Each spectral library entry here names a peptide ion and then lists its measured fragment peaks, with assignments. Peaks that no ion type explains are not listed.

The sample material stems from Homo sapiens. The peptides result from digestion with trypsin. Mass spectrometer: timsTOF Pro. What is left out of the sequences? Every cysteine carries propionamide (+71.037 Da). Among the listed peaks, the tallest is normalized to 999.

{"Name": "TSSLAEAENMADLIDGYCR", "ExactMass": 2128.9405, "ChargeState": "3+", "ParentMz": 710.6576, "Mz": [258.113,315.131,318.113,349.169,371.194,432.153,444.173,512.235,569.250,589.286,642.299,666.264,684.279,771.345,789.357,797.363,885.381,903.409,910.442,1025.468,1034.451,1035.454,1096.506,1202.490,1220.510], "int": [57,58,78,52,43,55,48,63,386,136,40,100,999,112,65,315,47,176,89,235,51,55,51,63,41], "ion": ["b3-H2O","int AEN","int MAD","y2","b4-H2O","int NMAD","int EAEN","y3","y4","b6","b7-H2O","y5-H2O","y5","y13^2+","b8","y6","b9-H2O","b9","y7","y8","b10","b10 isotope","y9","b12-H2O","b12"]}
Confidence: confident

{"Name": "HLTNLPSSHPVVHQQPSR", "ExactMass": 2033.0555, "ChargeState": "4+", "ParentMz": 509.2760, "Mz": [223.156,251.150,334.187,342.177,349.862,352.196,359.206,376.691,409.180,433.255,448.233,449.216,466.241,469.255,470.230,487.261,494.252,524.291,551.328,561.319,579.325,583.819,592.317,592.820,598.292,605.307,615.322,689.373,719.358,728.375,735.351,745.408,752.382,784.916,832.434,850.440,851.447,950.512,1047.569], "int": [140,250,66,199,61,65,607,72,58,251,181,74,687,151,143,297,113,247,408,252,462,103,81,103,236,74,836,148,136,249,206,67,663,61,189,132,569,212,999], "ion": ["a2","b2","b3-H2O","y3-NH3","y9^3+","b3","y3","y6^2+","int PSSH","int HPVV","b4-H2O","b4-NH3","b4","y4-H2O","y4-NH3","y4","b9^2+","y9^2+","a5","b5-H2O","b5","y10-H2O^2+","b11^2+","y10^2+","y5-NH3","int PSSHPV","y5","int PVVHQQ","y13-H2O^2+","y13^2+","y6-NH3","b7-H2O","y6","y14^2+","b8-H2O","b8","y7","y8","y9"]}
Confidence: confident

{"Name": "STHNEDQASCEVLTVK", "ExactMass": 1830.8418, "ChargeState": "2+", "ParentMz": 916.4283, "Mz": [326.144,569.225,684.256,686.771,793.837,812.328,822.390,822.887,834.367,872.917,907.424,949.501,970.380,1020.543,1148.591,1273.463], "int": [191,542,107,153,146,143,782,999,221,130,461,148,186,267,270,110], "ion": ["b3","b5","b6","b12^2+","b14^2+","b7","y14^2+","y14^2+ isotope","b15-H2O^2+","y15^2+","parent-H2O^2+","y8","b9","y9","y10","b11"]}
Confidence: confident

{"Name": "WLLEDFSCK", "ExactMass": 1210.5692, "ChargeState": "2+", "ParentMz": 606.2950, "Mz": [245.078,272.178,300.172,321.162,358.161,390.180,408.191,505.232,555.259,597.784,670.287,781.319,799.328,912.412,1025.492], "int": [23,282,71,206,56,21,141,25,254,40,294,215,452,999,314], "ion": ["int ED","a2","b2","y2","int LED","y3-H2O","y3","int LEDF","y4","parent-NH3^2+","y5","y6-H2O","y6","y7","y8"]}
Confidence: confident